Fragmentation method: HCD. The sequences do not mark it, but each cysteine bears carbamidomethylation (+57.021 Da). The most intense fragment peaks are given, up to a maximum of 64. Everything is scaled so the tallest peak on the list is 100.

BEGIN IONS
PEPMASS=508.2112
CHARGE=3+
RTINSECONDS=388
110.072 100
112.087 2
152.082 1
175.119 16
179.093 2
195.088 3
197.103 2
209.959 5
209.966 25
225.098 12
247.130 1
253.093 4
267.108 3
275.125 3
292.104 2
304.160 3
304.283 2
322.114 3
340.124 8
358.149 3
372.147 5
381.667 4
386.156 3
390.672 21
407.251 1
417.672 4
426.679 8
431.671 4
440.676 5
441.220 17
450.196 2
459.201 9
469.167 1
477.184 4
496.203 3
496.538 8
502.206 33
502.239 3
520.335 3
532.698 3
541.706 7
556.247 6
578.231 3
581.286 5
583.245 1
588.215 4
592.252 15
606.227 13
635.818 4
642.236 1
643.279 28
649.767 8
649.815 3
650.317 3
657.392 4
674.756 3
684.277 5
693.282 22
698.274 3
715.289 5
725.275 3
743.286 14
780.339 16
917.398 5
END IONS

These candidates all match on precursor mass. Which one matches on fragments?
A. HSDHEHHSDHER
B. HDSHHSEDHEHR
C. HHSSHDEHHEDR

HSDHEHHSDHER, candidate A. Matched b and y ion counts: 21 for A, 10 for B and 6 for C.

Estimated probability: 99%
Fragment annotation: {"Imm-H": 110.072, "Imm-R-NH3": 112.087, "y1": 175.119, "a2": 197.103, "b2": 225.098, "int(HH-CO)": 247.130, "int(DH)": 253.093, "int(HE)": 267.108, "int(HH)": 275.125, "y2": 304.160, "b3-H2O": 322.114, "b3": 340.124, "b6^2": 372.147, "y6-H2O^2": 381.667, "y6^2": 390.672, "b7-H2O^2": 431.671, "b7^2": 440.676, "y3": 441.220, "y7-H2O^2": 450.196, "y7^2": 459.201, "int(SDHE)": 469.167, "b4": 477.184, "precursor-H2O^3": 502.206, "b9-H2O^2": 532.698, "b9^2": 541.706, "y4": 556.247, "a5": 578.231, "y9-H2O^2": 583.245, "b5-H2O": 588.215, "y9^2": 592.252, "b5": 606.227, "y5": 643.279, "y10^2": 649.767, "b11^2": 674.756, "y11-H2O^2": 684.277, "y11^2": 693.282, "a6": 715.289, "b6-H2O": 725.275, "b6": 743.286, "y6": 780.339, "y7": 917.398}